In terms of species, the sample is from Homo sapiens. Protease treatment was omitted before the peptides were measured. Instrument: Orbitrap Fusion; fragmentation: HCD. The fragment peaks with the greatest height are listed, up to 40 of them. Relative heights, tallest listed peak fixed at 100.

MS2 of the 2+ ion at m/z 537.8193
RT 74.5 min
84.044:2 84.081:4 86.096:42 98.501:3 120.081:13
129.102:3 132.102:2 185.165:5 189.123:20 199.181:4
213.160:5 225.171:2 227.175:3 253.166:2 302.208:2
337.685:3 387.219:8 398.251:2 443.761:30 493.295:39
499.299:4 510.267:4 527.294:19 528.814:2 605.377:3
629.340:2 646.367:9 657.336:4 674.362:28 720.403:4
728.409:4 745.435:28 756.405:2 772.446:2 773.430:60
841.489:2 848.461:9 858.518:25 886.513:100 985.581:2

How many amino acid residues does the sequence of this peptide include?
9 amino acid residues.

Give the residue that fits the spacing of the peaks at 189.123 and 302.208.
The interval measures 113.085 and matches leucine or isoleucine (L/I), residue mass 113.084.

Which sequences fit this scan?
1. RLQEFVLVA [high, 99%]

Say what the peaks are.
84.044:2 [imm. E-H2O] 84.081:4 [none] 86.096:42 [imm. L/I] 98.501:3 [none] 120.081:13 [imm. F]
129.102:3 [none] 132.102:2 [none] 185.165:5 [int(VL-CO)] 189.123:20 [y2] 199.181:4 [none]
213.160:5 [int(VL)] 225.171:2 [none] 227.175:3 [none] 253.166:2 [b2-NH3] 302.208:2 [y3]
337.685:3 [b5 2+] 387.219:8 [b6 2+] 398.251:2 [b3] 443.761:30 [b7 2+] 493.295:39 [b8 2+]
499.299:4 [a4] 510.267:4 [b4-NH3] 527.294:19 [b4] 528.814:2 [p-H2O 2+] 605.377:3 [none]
629.340:2 [none] 646.367:9 [a5] 657.336:4 [b5-NH3] 674.362:28 [b5] 720.403:4 [none]
728.409:4 [none] 745.435:28 [a6] 756.405:2 [b6-NH3] 772.446:2 [none] 773.430:60 [b6]
841.489:2 [none] 848.461:9 [none] 858.518:25 [a7] 886.513:100 [b7] 985.581:2 [b8]

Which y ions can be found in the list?
y2 and y3.